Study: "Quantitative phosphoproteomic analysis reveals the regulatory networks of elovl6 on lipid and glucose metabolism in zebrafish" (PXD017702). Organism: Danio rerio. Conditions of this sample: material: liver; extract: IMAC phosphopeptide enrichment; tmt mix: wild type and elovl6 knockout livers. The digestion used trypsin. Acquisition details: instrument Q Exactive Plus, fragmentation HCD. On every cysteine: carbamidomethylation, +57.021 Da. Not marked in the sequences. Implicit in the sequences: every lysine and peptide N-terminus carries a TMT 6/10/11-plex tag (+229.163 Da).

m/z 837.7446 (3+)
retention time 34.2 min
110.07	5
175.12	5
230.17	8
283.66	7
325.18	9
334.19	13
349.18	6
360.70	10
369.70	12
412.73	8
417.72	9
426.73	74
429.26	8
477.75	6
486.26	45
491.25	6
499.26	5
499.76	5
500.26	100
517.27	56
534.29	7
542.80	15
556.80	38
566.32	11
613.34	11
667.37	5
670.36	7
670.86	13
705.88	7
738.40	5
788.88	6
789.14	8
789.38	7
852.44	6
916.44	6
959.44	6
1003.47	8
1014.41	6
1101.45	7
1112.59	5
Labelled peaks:
500.26 b8^2
426.73 b7^2
517.27 y5
556.80 b9^2
334.19 b5^2
369.70 b6^2
566.32 b4
613.34 b10^2
360.70 b6-H2O^2
417.72 b7-H2O^2
325.18 b5-H2O^2
429.26 b3
230.17 cleaved tag
1003.47 y11-H3PO4
670.36 b11^2
705.88 b12^2
1101.45 y11
283.66 b4^2
491.25 b8-H2O^2
852.44 b7
916.44 y10-H3PO4
1014.41 y10
349.18 y3
738.40 b6
175.12 y1
110.07 imm(H)
499.26 y5-H2O
667.37 b5
1112.59 b9
Candidate sequences: {"GAAHTANFLLNASGGTTT(ph)PASSR": "75%", "GAAHTANFLLNASGGTT(ph)TPASSR": "10%", "GAAHTANFLLNASGGT(ph)TTPASSR": "10%"}
The peaks do not settle the modification site.
Protein match: ATP-citrate synthase isoform X1 (aclya, A0AC58ILN4) | Location: 430-452 | Observed mass: 2510.212 Da